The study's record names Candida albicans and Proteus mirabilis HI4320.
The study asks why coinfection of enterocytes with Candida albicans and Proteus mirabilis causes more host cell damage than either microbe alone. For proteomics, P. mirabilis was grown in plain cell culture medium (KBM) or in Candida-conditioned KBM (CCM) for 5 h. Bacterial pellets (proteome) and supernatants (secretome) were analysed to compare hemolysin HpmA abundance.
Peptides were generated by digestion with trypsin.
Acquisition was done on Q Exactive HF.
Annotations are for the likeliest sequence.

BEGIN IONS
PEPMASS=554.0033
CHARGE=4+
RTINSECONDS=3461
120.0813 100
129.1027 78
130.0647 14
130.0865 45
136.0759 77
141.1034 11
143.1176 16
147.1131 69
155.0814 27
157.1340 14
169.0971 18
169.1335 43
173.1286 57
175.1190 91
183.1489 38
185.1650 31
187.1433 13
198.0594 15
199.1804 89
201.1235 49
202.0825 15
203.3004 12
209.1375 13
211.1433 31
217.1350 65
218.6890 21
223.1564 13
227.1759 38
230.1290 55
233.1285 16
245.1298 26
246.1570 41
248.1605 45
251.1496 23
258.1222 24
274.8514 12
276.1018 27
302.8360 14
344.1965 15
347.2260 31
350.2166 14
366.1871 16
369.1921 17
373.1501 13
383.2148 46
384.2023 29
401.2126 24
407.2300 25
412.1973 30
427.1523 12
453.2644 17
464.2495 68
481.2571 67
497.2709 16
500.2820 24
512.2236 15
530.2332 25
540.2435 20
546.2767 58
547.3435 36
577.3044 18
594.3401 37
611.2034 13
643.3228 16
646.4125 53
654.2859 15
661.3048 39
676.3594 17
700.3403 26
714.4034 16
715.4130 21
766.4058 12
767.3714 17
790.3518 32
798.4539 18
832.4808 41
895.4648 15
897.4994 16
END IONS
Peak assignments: y(1) at 175.1190; y(2) at 246.1570; y(3) at 383.2148; y(4) at 546.2767; y(5) at 661.3048; y(6) at 790.3518; b(2) at 245.1298; b(3) at 344.1965; b(4) at 481.2571; b(5) at 594.3401; y(3)-NH3 at 366.1871; a(2) at 217.1350; a(4) at 453.2644; internal VHI at 350.2166; internal FVH at 384.2023; imm. F at 120.0813; imm. Y at 136.0759
Match: PFVHILQDDDNEEDYHAR [0.99]
Modified residues: none
Precursor error: +0.9 ppm
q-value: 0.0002
Observed mass: 2211.984 Da